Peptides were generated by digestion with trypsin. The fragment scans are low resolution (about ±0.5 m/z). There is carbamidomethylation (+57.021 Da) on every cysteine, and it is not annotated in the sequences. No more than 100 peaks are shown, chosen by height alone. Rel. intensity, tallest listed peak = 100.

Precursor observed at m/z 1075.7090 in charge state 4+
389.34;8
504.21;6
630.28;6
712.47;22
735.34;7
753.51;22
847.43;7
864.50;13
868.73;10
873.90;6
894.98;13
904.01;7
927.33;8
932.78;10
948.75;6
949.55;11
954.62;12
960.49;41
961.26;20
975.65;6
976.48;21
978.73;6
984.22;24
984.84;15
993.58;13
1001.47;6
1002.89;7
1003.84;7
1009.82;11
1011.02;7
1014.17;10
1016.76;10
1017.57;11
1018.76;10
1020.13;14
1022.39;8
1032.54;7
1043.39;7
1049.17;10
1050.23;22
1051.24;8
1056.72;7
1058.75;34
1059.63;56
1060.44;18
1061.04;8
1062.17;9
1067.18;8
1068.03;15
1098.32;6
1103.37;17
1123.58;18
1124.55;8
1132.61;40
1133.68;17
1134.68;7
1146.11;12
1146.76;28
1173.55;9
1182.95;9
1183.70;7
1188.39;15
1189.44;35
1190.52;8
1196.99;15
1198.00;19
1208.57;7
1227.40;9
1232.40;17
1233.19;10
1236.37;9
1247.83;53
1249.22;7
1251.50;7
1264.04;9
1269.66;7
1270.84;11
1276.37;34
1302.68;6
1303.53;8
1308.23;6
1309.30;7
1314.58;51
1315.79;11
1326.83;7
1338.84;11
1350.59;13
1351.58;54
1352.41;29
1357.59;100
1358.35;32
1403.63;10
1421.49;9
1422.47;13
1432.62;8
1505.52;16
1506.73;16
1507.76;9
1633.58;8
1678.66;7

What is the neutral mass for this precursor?
Take the m/z, subtract 1.00728, multiply what remains by 4, and you get 4298.807 Da.

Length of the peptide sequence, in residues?
The peptide is 37 residues long.

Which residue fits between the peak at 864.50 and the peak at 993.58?
Subtraction gives 129.08, which matches the residue mass of glutamate (E) (129.04).

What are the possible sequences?
TEEDMEEEEEVAKEQTEEPSSTEQPAESQEETTEEKK - very high, 99%

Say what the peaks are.
mz,ion
712.47,y19 3+
753.51,y13 2+
847.43,y7-NH3
864.50,y7
904.01,b15 2+
954.62,b16 2+ or y25-H2O 3+
960.49,y25 3+
984.22,y26 3+
993.58,y8
1068.03,y19 2+
1132.61,y20 2+
1189.44,y31 3+
1196.99,y21 2+
1208.57,y10
1232.40,y32 3+
1247.83,y22 2+
1251.50,b10
1269.66,b22 2+
1276.37,y33 3+
1302.68,y23-H2O 2+
1314.58,y34 3+
1350.59,b11
1357.59,y35 3+
1421.49,b12
1505.52,y13
1633.58,y14
1678.66,b14

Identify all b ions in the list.
b10, b11, b12, b14, b15 and b22.